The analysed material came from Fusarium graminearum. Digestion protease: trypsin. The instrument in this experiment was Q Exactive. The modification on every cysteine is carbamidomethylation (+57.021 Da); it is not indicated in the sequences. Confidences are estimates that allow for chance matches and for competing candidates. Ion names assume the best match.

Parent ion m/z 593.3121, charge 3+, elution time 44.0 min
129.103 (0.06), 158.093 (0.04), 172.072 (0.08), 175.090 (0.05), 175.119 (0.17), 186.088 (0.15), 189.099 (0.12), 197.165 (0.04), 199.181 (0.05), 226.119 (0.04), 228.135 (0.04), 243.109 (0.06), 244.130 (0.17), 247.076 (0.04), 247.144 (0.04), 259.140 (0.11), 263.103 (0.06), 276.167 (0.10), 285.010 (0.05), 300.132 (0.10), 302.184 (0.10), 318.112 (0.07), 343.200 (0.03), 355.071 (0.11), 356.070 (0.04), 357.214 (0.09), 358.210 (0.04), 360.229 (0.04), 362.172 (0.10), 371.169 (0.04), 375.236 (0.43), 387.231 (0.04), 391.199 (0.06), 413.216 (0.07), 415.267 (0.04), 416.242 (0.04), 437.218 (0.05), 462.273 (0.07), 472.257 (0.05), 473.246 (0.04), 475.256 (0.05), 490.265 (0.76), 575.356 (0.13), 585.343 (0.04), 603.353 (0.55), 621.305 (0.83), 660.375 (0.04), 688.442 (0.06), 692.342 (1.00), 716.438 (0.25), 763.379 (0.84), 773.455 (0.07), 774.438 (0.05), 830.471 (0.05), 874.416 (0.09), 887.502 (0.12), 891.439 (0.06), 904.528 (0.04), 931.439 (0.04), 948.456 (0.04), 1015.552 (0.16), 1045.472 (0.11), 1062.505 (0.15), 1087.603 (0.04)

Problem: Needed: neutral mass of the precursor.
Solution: Multiplying (m/z − 1.00728) by 3 gives a neutral mass of 1776.914 Da.

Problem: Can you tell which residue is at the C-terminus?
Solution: Arginine [R].

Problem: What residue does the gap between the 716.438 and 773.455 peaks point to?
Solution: Peak-to-peak difference 57.017; matches glycine (G), residue mass 57.021.

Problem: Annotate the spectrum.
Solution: 692.342 is y6 | 763.379 is y7 | 621.305 is y5 | 490.265 is b4 | 603.353 is b5 | 375.236 is y3 | 716.438 is b6 | 244.130 is b2 | 175.119 is y1 | 1015.552 is b10 | 1062.505 is y11 | 186.088 is GQ internal | 575.356 is a5 | 887.502 is b9 | 259.140 is y2-NH3 | 1045.472 is y11-NH3 | 362.172 is DFV internal | 276.167 is y2 | 300.132 is GGGQ internal | 874.416 is y8-NH3 | 172.072 is GGG internal | 462.273 is a4 | 773.455 is b7 | 318.112 is AMD internal | 263.103 is DF internal | 243.109 is GGQ internal | 688.442 is a6 | 391.199 is b3 | 891.439 is y8 | 472.257 is b4-H2O | 475.256 is DFVI internal | 437.218 is y8-H2O^2 | 387.231 is b7^2 | 473.246 is b4-NH3 | 358.210 is y3-NH3 | 228.135 is LGG internal | 226.119 is b2-H2O | 585.343 is b5-H2O | 158.093 is y1-NH3 | 247.076 is MD internal | 931.439 is y9-NH3 | 247.144 is FV internal | 360.229 is FVI internal | 948.456 is y9

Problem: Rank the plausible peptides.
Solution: KDFVILGGGQAAMDVTR
Certainty: firm
Close rivals: none

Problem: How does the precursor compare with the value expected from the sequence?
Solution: The mass error is -2.7 ppm, as the calculated m/z is 593.3137.

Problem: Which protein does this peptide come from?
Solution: Eukaryotic translation initiation factor 3 subunit I (TIF34, A0A2H3FFC3, Gibberella zeae), residues 244 to 260.

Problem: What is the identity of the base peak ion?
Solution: m/z 692.342 represents y6, namely the last 6 residues (AMDVTR), charge 1+.

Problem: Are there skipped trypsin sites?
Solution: Uncut after K1; total 1.